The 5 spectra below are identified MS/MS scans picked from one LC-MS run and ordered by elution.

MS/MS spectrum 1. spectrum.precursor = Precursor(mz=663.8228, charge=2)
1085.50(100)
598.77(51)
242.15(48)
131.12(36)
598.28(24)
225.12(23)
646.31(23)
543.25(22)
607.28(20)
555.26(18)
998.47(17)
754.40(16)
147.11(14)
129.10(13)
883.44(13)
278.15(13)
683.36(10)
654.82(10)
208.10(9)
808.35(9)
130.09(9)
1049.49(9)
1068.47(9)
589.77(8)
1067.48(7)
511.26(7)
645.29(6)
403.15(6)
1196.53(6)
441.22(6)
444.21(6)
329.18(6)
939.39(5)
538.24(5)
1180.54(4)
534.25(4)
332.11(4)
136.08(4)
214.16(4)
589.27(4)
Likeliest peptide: LQSDEAKNYMK
Estimated probability: 0.99
Identified fragments:
| m/z | ion |
|---|---|
| 129.10 | y1-H2O |
| 130.09 | y1-NH3 |
| 136.08 | imm. Y |
| 147.11 | y1 |
| 214.16 | a2 |
| 225.12 | b2-NH3 |
| 242.15 | b2 |
| 278.15 | y2 |
| 329.18 | b3 |
| 332.11 | internal SDE |
| 403.15 | internal SDEA |
| 441.22 | y3 |
| 444.21 | b4 |
| 534.25 | y9-H2O++ |
| 538.24 | y4-NH3 |
| 543.25 | y9++ |
| 555.26 | y4 |
| 598.28 | y10-H2O++ |
| 598.77 | y10-NH3++ |
| 607.28 | y10++ |
| 654.82 | precursor-H2O++ |
| 683.36 | y5 |
| 754.40 | y6 |
| 883.44 | y7 |
| 998.47 | y8 |
| 1049.49 | b9 |
| 1067.48 | y9-H2O |
| 1068.47 | y9-NH3 |
| 1085.50 | y9 |
| 1180.54 | b10 |
| 1196.53 | y10-NH3 |

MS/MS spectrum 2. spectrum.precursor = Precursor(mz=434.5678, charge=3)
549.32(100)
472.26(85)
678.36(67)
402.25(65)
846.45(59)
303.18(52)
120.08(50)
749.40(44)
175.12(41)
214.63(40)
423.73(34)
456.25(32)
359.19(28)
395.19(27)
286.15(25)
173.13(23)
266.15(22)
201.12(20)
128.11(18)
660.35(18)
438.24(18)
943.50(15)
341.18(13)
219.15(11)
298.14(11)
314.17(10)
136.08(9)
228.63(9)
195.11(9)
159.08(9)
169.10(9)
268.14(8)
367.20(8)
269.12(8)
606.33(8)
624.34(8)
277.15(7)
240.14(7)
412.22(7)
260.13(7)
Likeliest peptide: VTGTPPAEFVQR
Estimated probability: 0.99
Identified fragments:
| m/z | ion |
|---|---|
| 120.08 | imm. F |
| 159.08 | internal TG |
| 169.10 | internal PA |
| 173.13 | a2 |
| 175.12 | y1 |
| 195.11 | internal PP |
| 201.12 | b2 |
| 240.14 | b3-H2O |
| 260.13 | internal TGT |
| 266.15 | internal PPA |
| 286.15 | y2-NH3 |
| 298.14 | internal PAE |
| 303.18 | y2 |
| 341.18 | b4-H2O |
| 359.19 | b4 |
| 367.20 | internal TPPA |
| 395.19 | internal PPAE |
| 402.25 | y3 |
| 423.73 | y7++ |
| 438.24 | b5-H2O |
| 456.25 | b5 |
| 472.26 | y8++ |
| 549.32 | y4 |
| 606.33 | b7-H2O |
| 624.34 | b7 |
| 660.35 | y5-H2O |
| 678.36 | y5 |
| 749.40 | y6 |
| 846.45 | y7 |
| 943.50 | y8 |

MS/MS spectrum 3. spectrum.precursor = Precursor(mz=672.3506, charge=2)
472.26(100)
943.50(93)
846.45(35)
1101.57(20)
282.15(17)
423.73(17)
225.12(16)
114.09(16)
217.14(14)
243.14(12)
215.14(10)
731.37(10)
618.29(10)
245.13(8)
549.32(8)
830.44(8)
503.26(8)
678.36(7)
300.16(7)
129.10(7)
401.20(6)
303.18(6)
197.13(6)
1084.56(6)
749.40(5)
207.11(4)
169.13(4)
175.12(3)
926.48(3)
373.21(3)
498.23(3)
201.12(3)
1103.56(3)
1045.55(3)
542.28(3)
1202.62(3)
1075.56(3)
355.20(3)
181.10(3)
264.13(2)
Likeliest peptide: (ac)-VTGTPPAEFVQR
Estimated probability: 0.99
Identified fragments:
| m/z | ion |
|---|---|
| 114.09 | a1 |
| 175.12 | y1 |
| 215.14 | a2 |
| 225.12 | b2-H2O |
| 243.14 | b2 |
| 282.15 | b3-H2O |
| 300.16 | b3 |
| 303.18 | y2 |
| 373.21 | a4 |
| 401.20 | b4 |
| 423.73 | y7++ |
| 472.26 | y8++ |
| 549.32 | y4 |
| 678.36 | y5 |
| 749.40 | y6 |
| 846.45 | y7 |
| 926.48 | y8-NH3 |
| 943.50 | y8 |
| 1101.57 | y10 |
| 1202.62 | y11 |

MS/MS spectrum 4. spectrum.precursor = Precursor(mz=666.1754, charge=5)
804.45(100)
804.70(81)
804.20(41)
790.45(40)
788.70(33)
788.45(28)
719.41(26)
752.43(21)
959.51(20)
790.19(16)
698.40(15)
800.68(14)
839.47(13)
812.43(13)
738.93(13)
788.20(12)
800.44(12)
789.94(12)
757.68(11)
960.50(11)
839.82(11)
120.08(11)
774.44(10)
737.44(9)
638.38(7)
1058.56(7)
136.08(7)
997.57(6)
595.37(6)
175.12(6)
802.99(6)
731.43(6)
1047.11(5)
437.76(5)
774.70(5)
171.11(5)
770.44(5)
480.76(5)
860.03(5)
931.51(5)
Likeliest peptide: LGEDRIQFLVYQM(ox)LKGLRYIHAAGIIHR
Estimated probability: 0.90
Identified fragments:
| m/z | ion |
|---|---|
| 120.08 | imm. F |
| 136.08 | imm. Y |
| 171.11 | b2 |
| 175.12 | y1 |
| 437.76 | y8++ |
| 595.37 | y5 |
| 719.41 | y18+++ |
| 737.44 | y7 |
| 738.93 | y13++ |
| 752.43 | y19+++ |
| 802.99 | y14++ |
| 812.43 | b7 |
| 931.51 | a8 |
| 959.51 | b8 |

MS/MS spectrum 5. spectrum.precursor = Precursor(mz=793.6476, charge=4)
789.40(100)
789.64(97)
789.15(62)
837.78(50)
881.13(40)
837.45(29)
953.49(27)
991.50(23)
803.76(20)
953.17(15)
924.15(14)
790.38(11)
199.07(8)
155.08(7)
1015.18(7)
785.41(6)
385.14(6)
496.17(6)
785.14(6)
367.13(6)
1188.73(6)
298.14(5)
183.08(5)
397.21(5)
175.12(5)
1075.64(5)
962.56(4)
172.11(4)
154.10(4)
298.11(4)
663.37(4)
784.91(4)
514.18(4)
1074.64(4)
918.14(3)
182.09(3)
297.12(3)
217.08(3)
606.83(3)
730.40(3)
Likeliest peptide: QADSEMTGYVVTRWYRAPEVILNWMR
Estimated probability: 0.90
Identified fragments:
| m/z | ion |
|---|---|
| 172.11 | a2 |
| 175.12 | y1 |
| 182.09 | b2-H2O |
| 183.08 | b2-NH3 |
| 199.07 | internal SE-H2O |
| 217.08 | internal SE |
| 297.12 | b3-H2O |
| 298.11 | b3-NH3 |
| 298.14 | internal APE |
| 385.14 | b4-NH3 |
| 397.21 | internal APEV |
| 514.18 | b5-NH3 |
| 730.40 | y17+++ |
| 789.15 | precursor-H2O++++ |
| 789.40 | precursor-NH3++++ |
| 789.64 | precursor-NH3++++ 13C |
| 803.76 | y19+++ |
| 837.45 | y20+++ |
| 837.78 | y20+++ 13C |
| 881.13 | y21+++ |
| 924.15 | y22+++ |
| 953.17 | y23+++ |
| 991.50 | y24+++ |
| 1015.18 | y25+++ |

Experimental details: The sample comes from Homo sapiens. For digestion, trypsin was used. Which fragmentation method? HCD.